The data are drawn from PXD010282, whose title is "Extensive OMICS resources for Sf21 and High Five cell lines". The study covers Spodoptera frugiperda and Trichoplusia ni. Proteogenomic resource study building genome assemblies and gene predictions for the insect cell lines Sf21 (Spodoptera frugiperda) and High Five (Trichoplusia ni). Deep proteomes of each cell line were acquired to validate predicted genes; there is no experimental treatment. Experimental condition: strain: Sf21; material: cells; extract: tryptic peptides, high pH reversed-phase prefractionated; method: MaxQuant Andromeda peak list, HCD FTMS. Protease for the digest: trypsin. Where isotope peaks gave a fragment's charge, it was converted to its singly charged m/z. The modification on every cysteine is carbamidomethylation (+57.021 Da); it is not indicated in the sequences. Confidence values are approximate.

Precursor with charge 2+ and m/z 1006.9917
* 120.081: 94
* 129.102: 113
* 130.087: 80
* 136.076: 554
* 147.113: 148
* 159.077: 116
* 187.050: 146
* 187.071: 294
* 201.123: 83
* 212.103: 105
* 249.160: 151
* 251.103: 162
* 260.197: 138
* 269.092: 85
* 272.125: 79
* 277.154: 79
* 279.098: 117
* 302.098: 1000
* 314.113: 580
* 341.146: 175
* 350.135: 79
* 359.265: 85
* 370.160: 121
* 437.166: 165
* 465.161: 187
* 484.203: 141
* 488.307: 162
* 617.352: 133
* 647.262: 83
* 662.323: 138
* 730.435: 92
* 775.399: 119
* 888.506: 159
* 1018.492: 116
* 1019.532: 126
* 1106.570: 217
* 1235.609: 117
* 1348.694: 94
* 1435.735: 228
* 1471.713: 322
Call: DADYLSLESMSALEEVLK
How sure: 0.99
Modified residues: none
Molecular formula: C87H141N19O33S
Precursor error: +1.4 ppm
Explained intensity: 67%
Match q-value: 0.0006
Measured neutral mass: 2011.969 Da
Residues the ladder does not order: D1-A2, S9-M10, S11-A12
Assigned peaks: 302.098: b3; 136.076: imm Y; 187.071: b2; 1435.735: y13; 1106.570: y10; 465.161: b4; 437.166: a4; 251.103: DY-CO internal; 488.307: y4; 888.506: y8; 249.160: YL-CO internal; 147.113: y1; 260.197: y2; 617.352: y5; 1235.609: y11; 279.098: DY internal; 159.077: a2; 129.102: y1-H2O; 1348.694: y12; 730.435: y6; 359.265: y3; 201.123: LS internal; 647.262: b6-H2O; 130.087: y1-NH3; 277.154: YL internal; 350.135: ADY internal